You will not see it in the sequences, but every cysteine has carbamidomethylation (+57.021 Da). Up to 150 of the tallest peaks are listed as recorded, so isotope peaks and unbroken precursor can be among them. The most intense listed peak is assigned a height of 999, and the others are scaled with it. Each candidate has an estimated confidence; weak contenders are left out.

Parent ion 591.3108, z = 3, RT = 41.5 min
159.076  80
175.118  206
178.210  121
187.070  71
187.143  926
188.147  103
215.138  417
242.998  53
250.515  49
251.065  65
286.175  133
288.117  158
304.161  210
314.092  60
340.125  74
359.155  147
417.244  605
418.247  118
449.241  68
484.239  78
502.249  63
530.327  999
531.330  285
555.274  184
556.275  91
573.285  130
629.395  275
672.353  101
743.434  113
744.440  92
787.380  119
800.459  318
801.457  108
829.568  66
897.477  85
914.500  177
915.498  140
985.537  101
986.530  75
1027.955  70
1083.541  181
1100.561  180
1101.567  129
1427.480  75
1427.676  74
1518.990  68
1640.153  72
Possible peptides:
#1 TLATDAVDANGNVIIER 99%
PTMs: none | Calculated mass: 1770.9112 Da | Error: -0.4 ppm | Intensity explained: 89% | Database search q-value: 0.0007 | Source protein: DNA-directed RNA polymerase subunit beta' (rpoC, A0QS66) | Organism: Mycolicibacterium smegmatis | Observed mass: 1770.911 Da
Ions assigned: 175.118: y1, 304.161: y2, 417.244: y3, 530.327: y4, 629.395: y5, 743.434: y6, 800.459: y7, 914.500: y8, 985.537: y9, 1100.561: y10, 215.138: b2, 286.175: b3, 502.249: b5, 573.285: b6, 672.353: b7, 787.380: b8, 897.477: y8-NH3, 449.241: y8-NH3++, 1083.541: y10-NH3, 484.239: b5-H2O, 555.274: b6-H2O, 187.143: a2, 159.076: int(DA-CO), 187.070: int(DA), 288.117: int(ATD), 359.155: int(ATDA), 188.147: a2 13C, 418.247: y3 13C, 531.330: y4 13C, 556.275: b6-H2O 13C, 744.440: y6 13C, 801.457: y7 13C, 915.498: y8 13C, 1101.567: y10 13C

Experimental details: Taxonomy: Mycolicibacterium smegmatis. Sample conditions: material: cells; genotype: wild type (untagged); time: exponential phase (6 h); medium: Middlebrook 7H9 with 0.2% glycerol and 0.05% Tween 80; extract: anti-FLAG immunoprecipitation eluate. Proteins were cut into peptides with trypsin. Fragmentation was carried out by HCD, with Orbitrap Fusion Lumos as the instrument.